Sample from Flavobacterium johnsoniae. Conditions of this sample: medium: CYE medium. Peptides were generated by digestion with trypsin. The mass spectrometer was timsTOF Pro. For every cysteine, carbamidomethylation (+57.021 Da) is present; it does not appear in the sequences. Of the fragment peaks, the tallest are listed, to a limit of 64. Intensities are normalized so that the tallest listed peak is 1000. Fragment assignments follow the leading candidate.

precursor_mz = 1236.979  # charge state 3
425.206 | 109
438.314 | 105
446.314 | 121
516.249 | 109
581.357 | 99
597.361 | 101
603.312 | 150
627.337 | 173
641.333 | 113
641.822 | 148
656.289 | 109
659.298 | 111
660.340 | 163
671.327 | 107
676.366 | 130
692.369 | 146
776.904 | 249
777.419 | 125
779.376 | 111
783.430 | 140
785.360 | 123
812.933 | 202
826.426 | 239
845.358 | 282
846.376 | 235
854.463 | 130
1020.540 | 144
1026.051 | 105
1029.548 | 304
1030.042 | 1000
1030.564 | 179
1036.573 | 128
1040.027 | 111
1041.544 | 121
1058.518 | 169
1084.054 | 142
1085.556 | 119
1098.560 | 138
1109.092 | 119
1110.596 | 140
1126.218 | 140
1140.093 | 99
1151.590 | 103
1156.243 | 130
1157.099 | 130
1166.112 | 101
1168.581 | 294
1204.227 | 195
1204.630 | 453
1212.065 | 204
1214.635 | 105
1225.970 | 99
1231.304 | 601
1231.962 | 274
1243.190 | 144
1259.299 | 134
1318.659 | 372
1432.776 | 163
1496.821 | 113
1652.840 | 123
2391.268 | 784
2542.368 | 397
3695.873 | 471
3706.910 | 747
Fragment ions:
int(PTDLSL)	627.337
b8	659.298
y6-H2O	676.366
b10	845.358
y19-H2O^2	1020.540
y19^2	1029.548
b13	1168.581
y11	1204.630
y23^2	1214.635
prec-NH3^3	1231.304
y12	1318.659
y27^2	1432.776
b25	2391.268
Sequence: GAGTIN(deam)GSDAPLILVDGVPTDLSLINPNDIATM(ox)SVLK - 0.50